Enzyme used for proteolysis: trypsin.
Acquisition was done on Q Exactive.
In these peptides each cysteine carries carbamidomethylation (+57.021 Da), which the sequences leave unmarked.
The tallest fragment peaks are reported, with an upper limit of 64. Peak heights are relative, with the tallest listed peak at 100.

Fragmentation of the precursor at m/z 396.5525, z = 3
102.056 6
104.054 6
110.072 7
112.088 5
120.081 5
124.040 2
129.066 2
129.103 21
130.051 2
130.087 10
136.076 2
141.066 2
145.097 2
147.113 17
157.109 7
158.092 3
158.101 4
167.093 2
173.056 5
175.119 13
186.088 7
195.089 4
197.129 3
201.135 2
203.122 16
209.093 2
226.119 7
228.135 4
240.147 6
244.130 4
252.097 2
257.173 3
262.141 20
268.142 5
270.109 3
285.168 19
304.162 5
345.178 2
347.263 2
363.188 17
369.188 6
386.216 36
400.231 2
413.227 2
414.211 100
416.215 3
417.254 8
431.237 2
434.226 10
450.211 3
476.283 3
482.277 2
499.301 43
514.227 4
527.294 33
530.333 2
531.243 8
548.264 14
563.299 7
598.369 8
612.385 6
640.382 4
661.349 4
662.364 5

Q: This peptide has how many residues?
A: The peptide is 10 residues long.

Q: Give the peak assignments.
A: imm E (102.06), imm R-NH3 (112.09), y1-H2O (129.10), y1-NH3 (130.09), y1 (147.11), NA-CO internal (158.09), NA internal (186.09), LN internal (228.14), y2-H2O (244.13), a2 (257.17), y2 (262.14), b2-NH3 (268.14), b2 (285.17), y3-H2O (345.18), y3 (363.19), a3 (386.22), b3 (414.21), y4-H2O (416.22), y4 (434.23), a4 (499.30), b4 (527.29), y5-NH3 (531.24), y5 (548.26), a5 (612.39), b5 (640.38), y6 (661.35)

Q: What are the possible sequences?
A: RQEILNATDK
Probability: 99%

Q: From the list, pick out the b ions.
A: b2, b3, b4 and b5.

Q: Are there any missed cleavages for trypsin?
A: 1 in total, after R1.

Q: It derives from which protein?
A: PTS EIIA type-2 domain-containing protein (HMPREF9195_00897, A0AA87TFD1, Treponema medium), residues 130 to 139.